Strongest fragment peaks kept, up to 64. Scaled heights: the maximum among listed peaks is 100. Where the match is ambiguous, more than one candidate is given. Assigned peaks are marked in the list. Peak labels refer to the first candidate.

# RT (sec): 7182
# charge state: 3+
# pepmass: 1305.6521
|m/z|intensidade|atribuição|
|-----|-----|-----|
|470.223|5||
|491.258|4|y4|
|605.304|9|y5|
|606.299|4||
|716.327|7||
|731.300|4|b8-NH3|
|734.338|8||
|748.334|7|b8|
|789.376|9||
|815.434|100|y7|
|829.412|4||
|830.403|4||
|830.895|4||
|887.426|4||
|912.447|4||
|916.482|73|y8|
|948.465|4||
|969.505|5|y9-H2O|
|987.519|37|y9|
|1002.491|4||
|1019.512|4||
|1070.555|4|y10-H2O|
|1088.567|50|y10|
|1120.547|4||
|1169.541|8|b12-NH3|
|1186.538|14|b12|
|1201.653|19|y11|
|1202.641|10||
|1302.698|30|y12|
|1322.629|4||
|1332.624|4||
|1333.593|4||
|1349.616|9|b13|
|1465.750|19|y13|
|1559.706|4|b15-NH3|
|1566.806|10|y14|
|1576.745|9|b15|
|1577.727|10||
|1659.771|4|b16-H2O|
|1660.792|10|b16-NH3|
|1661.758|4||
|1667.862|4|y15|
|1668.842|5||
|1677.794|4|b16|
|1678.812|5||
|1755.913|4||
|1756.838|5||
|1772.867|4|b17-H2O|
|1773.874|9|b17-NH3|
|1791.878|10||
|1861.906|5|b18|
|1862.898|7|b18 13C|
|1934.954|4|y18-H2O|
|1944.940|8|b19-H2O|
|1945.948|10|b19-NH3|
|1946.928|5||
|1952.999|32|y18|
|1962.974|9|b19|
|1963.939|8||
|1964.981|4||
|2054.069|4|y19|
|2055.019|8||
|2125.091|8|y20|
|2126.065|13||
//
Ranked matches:
  LGMSSANSPNNLYNLTIATPTSTTYTLTATPINSQTR, 99%
Modified residues: none; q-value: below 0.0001; Protein match: Type IV pilus non-core minor pilin PilE (pilE, G3XD43); Protein positions: 73-109; Organism: Pseudomonas aeruginosa; Measured neutral mass: 3913.934 Da

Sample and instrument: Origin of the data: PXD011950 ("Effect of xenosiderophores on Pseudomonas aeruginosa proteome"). Organism(s): Pseudomonas aeruginosa PAO1. Sample details: strain: PAO1; material: cell lysate; medium: iron-starvation medium. Protease used: trypsin. Which instrument? Q Exactive.